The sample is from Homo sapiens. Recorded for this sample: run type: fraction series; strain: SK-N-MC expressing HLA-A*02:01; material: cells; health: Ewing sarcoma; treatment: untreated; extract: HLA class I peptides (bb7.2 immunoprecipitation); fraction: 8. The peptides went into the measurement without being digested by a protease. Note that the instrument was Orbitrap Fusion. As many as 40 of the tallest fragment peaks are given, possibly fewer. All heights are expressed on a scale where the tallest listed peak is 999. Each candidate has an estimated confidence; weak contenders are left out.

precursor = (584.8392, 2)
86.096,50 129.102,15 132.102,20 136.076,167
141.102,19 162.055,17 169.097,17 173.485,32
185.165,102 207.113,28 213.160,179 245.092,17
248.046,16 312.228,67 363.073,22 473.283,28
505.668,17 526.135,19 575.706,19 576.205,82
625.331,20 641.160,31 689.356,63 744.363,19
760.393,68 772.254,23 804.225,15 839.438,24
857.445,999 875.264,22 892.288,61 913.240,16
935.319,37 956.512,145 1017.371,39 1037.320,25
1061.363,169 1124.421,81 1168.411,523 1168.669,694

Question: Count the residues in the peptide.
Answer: It has 11 residues.

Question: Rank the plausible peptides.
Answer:
1. VLVPATDRNAL: 0.99

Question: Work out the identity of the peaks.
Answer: 86.096 imm L/I; 132.102 y1; 141.102 internal PA-CO; 169.097 internal PA; 185.165 a2; 213.160 b2; 312.228 b3; 473.283 y4; 689.356 y6; 760.393 y7; 839.438 y8-H2O; 857.445 y8; 956.512 y9; 1168.669 precursor

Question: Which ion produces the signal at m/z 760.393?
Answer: m/z 760.393 represents y7, namely the last 7 residues (ATDRNAL), charge 1+.